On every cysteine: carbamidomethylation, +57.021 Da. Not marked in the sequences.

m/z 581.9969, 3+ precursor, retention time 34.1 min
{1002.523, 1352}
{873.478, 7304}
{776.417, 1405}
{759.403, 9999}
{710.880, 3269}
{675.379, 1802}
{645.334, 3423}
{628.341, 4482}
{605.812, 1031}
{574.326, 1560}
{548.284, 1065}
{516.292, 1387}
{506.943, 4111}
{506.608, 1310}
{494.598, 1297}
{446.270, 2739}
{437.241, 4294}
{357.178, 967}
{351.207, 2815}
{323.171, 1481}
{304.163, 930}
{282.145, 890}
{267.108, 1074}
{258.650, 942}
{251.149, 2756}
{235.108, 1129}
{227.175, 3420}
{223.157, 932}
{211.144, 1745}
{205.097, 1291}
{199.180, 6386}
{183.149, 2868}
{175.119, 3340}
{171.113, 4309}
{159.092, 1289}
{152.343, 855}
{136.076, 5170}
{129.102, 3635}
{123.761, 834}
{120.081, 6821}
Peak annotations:
mz,ion
171.113,int GL
175.119,y1
183.149,int LP-CO
199.180,a2
211.144,int LP
227.175,b2
267.108,int HE
437.241,y8 2+
446.270,y4
506.608,y14 3+
516.292,int PPIAH
548.284,int PIAHE
574.326,y5
605.812,y11 2+
645.334,int PPIAHE
675.379,y6
710.880,y13 2+
759.403,y14 2+
776.417,y7
873.478,y8
1002.523,y9
Potential peptides:
1) LLPPIAHEPTTQTGLR	0.99
Chemical formula: C78H130N22O23
Precursor error: +0.5 ppm
Explained intensity: 60%
Backbone bonds with an ion: 10 of 15
Protein's organism: Caulobacter vibrioides

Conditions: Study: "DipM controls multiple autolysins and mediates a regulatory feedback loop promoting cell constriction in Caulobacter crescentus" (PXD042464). The sample was obtained from Caulobacter vibrioides. Conditions of this sample: strain: NA1000 derivative; material: cells; extract: anti-FLAG co-immunoprecipitation after formaldehyde crosslinking. Protein digestion was performed with trypsin. Fragmentation was carried out by HCD, with Q Exactive Plus as the instrument.